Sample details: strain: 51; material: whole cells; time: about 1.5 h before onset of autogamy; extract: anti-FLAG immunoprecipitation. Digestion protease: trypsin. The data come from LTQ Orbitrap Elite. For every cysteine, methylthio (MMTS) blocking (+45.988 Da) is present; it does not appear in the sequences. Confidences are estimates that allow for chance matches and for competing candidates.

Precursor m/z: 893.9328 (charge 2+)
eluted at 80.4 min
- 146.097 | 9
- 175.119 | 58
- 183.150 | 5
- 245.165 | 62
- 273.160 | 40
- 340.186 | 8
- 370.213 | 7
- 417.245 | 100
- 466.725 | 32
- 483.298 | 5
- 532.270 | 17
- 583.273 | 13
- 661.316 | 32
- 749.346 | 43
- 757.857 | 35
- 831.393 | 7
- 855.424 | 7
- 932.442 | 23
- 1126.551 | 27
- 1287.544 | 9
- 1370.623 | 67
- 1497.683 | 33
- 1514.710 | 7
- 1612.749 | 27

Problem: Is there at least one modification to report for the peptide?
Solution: Yes. To report: an acetaldehyde adduct on the N-terminus.

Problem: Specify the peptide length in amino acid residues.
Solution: Length: 14 residues.

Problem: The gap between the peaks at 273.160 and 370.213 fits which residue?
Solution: The residue matching the gap of 97.053 is proline (P), residue mass 97.053.

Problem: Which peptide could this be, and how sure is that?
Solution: (+26)-VFPIEQDRDEDLER
Confidence in the match: highly likely, 85%
Alternatives: something else, less likely, 15%

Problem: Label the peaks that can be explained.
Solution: 175.12 is y1 | 245.17 is a2 | 273.16 is b2 | 340.19 is internal PIE | 370.21 is b3 | 417.25 is y3 | 466.73 is y7(2+) | 483.30 is b4 | 532.27 is y4 | 583.27 is internal PIEQD | 661.32 is y5 | 749.35 is y12-NH3(2+) | 757.86 is y12(2+) | 831.39 is y13(2+) | 855.42 is b7 | 932.44 is y7 | 1126.55 is b9 | 1287.54 is y10-NH3 | 1370.62 is b11 | 1497.68 is y12-NH3 | 1514.71 is y12 | 1612.75 is b13

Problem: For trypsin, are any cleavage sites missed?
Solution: 1, namely after R8.

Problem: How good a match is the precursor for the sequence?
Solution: With a calculated m/z of 893.9339, the error comes to -1.3 ppm.

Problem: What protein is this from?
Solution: Uncharacterized protein (POCTA_138.1.T0710179, A0A8S1VPL6, Paramecium octaurelia), residues 429 to 442; number of other genes with the same peptide: 1.